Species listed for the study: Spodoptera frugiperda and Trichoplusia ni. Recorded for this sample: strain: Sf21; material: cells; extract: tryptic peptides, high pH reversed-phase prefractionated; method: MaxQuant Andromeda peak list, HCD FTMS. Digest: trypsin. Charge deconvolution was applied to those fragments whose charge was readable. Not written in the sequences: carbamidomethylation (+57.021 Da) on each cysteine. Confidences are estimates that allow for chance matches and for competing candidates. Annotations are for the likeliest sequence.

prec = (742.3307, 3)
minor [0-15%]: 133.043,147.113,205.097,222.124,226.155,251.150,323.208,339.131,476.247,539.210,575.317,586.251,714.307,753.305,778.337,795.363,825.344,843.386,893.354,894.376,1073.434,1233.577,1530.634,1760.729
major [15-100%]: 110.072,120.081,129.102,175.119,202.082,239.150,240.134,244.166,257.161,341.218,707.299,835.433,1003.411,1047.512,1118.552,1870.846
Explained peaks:
- 147.11: y1
- 244.17: y2
- 341.22: y3
- 835.43: y7
- 1047.51: y9
- 1118.55: y10
- 1233.58: y11
- 257.16: b2
- 129.10: y1-18
- 226.16: y2-18
- 323.21: y3-18
- 1870.85: y18-98
- 239.15: b2-18
- 240.13: b2-17
- 120.08: b2-18^2
- 795.36: b8-98
- 707.30: internal-PDHDLE
- 110.07: imm H
ID: KQPGS(ph)DAEVDAPDHDLEPPK - 85%
PTMs: phosphorylation on S5 | Molecular formula: C91H142N25O38P | Theoretical neutral mass: 2223.9685 Da | Explained intensity: 65% | Neutral mass: 2223.970 Da | Order taken from the database: K1-Q2, P3-V9, P12-D13, H14-E17